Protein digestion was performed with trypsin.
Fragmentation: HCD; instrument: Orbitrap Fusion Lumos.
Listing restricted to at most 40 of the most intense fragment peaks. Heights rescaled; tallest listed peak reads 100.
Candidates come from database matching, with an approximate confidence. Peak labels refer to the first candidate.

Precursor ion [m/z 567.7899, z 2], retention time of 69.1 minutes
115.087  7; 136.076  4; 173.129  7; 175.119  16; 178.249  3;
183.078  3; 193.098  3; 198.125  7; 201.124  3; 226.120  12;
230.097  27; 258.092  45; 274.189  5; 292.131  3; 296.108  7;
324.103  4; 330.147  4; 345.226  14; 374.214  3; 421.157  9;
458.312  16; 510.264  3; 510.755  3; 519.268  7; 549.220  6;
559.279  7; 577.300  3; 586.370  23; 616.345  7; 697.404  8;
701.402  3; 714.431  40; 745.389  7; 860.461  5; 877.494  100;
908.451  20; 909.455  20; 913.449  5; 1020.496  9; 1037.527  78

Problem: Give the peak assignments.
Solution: {"y1": 175.119, "y2": 274.189, "y3": 345.226, "y4": 458.312, "y5": 586.370, "y6": 714.431, "y7": 877.494, "y8": 1037.527, "y8(2+)": 519.268, "b2": 258.092, "b3": 421.157, "b4": 549.220, "y6-NH3": 697.404, "y7-NH3": 860.461, "y8-NH3": 1020.496, "y8-NH3(2+)": 510.755, "a2": 230.097, "prec-NH3(2+)": 559.279, "internal-YQ": 292.131, "internal-C[Carbamidomethyl]Y-CO": 296.108, "internal-C[Carbamidomethyl]Y": 324.103, "imm. Y": 136.076}

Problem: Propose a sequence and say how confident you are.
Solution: PC[Carbamidomethyl]YQQLAVR
Assignment confidence: secure
Alternatives: none found

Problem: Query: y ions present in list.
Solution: y1, y2, y3, y4, y5, y6, y7 and y8.

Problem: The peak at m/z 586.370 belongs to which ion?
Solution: m/z 586.370 represents y5, namely the last 5 residues (QLAVR), charge 1+.